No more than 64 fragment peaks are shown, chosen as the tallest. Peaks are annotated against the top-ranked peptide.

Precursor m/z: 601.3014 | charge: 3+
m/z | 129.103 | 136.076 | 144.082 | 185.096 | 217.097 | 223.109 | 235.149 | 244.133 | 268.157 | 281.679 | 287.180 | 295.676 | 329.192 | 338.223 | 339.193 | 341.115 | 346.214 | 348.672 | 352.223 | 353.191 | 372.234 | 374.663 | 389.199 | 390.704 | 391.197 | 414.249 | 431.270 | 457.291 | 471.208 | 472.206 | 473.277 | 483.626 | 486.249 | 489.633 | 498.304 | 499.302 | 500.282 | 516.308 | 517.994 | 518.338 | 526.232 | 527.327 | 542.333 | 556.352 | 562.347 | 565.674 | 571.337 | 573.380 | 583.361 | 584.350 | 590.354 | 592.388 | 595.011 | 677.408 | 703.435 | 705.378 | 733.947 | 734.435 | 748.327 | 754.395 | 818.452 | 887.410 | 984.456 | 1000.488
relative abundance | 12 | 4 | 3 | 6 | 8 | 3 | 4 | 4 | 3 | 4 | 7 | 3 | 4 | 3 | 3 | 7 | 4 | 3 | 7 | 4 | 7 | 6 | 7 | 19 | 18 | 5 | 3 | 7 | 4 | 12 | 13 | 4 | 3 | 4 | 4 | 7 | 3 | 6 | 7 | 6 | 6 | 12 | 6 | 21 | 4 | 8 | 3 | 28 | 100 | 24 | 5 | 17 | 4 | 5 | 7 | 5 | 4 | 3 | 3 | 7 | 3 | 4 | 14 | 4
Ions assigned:
y8+ 887.41
y9+ 984.46
b6+ 705.38
b6++ 353.19
b7+ 818.45
y4-H2O+ 389.20
a2+ 185.10
Possible sequences: {"DPKNHILPPMDHSTIS": 0.60}

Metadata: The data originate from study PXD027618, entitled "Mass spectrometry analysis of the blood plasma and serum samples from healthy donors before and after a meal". The sample material stems from Homo sapiens. Conditions of this sample: material: blood serum; clinical group: healthy; extract: endogenous peptides (below 10 kDa ultrafiltrate, C18 desalted). The samples were not digested with a protease. Instrument = Q Exactive HF.